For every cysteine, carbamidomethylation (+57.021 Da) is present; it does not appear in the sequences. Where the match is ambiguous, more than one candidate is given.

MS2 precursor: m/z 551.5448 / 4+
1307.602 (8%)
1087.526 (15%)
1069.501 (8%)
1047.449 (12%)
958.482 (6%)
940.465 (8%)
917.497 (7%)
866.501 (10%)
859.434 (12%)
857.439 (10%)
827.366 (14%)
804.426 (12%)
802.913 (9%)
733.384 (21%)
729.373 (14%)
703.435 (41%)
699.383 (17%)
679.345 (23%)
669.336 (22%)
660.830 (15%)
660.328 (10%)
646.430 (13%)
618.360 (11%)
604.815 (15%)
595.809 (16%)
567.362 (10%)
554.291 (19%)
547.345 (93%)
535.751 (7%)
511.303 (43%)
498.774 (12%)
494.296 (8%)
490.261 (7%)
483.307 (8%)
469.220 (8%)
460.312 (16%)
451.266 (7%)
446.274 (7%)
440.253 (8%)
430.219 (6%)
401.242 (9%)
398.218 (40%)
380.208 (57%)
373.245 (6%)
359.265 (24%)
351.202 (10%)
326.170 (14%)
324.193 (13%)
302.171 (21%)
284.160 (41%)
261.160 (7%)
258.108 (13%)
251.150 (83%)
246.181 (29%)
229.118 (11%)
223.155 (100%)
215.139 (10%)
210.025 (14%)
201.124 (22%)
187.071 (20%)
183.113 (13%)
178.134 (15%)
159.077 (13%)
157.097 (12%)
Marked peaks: 246.181: y2 +VK; 359.265: y3 +L; 460.312: y4 +T; 547.345: y5 +S; 703.435: y7 +GV; 866.501: y8 +Y; 251.150: b2 +HI; 398.218: b3 +F; 511.303: b4 +L; 490.261: b8^2; 554.291: b9^2 +Q; 604.815: b10^2 +T; 669.336: b11^2 +E; 380.208: b3-18; 595.809: b10-18^2; 660.328: b11-18^2; 223.155: a2; 483.307: a4; 157.097: int GV; 215.139: int TL; 261.160: int IF; 284.160: int STL-18; 302.171: int STL; 401.242: int VSTL; 469.220: int PFSH; 660.830: b11-18^2 M+1
Match: HIFLPFSHQTEYGVSTLVK
Estimated probability: 99%
Mods: none
Monoisotopic mass: 2202.1473 Da
Intensity explained: 63%
Bonds covered: 12 of 18
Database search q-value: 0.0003
Protein's organism: Salmo salar
Observed mass: 2202.150 Da
Residues the ladder does not order: H1-I2, P5-H8, G13-V14, V18-K19

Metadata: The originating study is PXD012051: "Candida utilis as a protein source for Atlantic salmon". Taxon: Salmo salar. Sample conditions: material: blood plasma. Protein digestion was performed with trypsin. Data acquired on Q Exactive.